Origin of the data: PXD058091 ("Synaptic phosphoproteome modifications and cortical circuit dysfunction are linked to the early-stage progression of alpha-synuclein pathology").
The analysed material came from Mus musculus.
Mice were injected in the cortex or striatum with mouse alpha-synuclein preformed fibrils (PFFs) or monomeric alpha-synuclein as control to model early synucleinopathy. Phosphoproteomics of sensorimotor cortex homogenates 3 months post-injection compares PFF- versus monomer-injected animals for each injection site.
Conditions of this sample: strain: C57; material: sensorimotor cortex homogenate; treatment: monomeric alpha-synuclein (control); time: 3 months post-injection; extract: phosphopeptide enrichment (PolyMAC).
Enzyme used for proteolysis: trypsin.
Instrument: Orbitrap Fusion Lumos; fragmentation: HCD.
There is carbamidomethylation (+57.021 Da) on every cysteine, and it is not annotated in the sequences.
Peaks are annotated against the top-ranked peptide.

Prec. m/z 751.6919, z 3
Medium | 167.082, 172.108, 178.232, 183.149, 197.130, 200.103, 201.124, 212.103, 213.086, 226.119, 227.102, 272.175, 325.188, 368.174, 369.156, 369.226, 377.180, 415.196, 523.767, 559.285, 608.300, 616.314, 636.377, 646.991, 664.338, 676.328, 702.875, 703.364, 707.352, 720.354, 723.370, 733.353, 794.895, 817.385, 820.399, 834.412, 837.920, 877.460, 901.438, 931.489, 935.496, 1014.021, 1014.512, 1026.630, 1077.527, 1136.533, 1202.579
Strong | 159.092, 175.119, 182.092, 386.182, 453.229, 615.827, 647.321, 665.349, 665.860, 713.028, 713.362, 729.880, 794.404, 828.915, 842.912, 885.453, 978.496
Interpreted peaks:
885.453	y15-98(2+)
828.915	y14-98(2+)
978.496	y16-98(2+)
159.092	immonium W
453.229	y3
729.880	y12(2+)
182.092	b2-18
615.827	y10(2+)
175.119	y1
665.349	y11(2+)
794.404	y13(2+)
386.182	b3
226.119	int. QP
559.285	y9(2+)
369.156	b3-17
901.438	y7-17
200.103	b2
213.086	int. PD
1014.021	y17-98(2+)
172.108	a2
368.174	b3-18
834.412	b14-18(2+)
523.767	y8(2+)
Suggested sequence: QAWLS[+79.9663]EEVLAQPRPDMFR, very strong, 99%
Chemical formula: C97H150N27O31PS
Mass error: +4.0 ppm
Matched intensity: 53%
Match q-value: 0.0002
Species: Mus musculus
Residues the ladder does not order: Q1-A2, L4-S5, Q11-D15, M16-F17